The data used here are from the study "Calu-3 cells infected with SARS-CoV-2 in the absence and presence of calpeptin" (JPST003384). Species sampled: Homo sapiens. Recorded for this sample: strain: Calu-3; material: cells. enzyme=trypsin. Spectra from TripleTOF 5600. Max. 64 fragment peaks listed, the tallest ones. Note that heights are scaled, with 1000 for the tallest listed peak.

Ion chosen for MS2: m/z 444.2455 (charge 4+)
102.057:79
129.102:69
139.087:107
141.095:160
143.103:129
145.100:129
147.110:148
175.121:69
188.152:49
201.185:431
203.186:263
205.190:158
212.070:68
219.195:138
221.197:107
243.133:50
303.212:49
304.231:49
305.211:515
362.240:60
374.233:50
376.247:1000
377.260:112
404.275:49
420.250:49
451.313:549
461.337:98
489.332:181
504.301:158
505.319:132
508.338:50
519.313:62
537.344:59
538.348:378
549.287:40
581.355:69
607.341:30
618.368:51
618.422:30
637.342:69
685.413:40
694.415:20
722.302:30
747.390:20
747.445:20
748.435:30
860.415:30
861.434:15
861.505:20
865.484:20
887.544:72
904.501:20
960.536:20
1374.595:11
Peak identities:
305.211,cleaved tag
376.247,b1
451.313,y1
461.337,a2
489.332,b2
538.348,y2
618.368,b3
685.413,y3
Ranked matches: {"(+304.21)-AIEENNNFSK(+304.21)": "75%", "(+304.21)-ALEENNNFSK(+304.21)": "20%"}
I/L variants: identical fragment masses.
Measured neutral mass: 1772.953 Da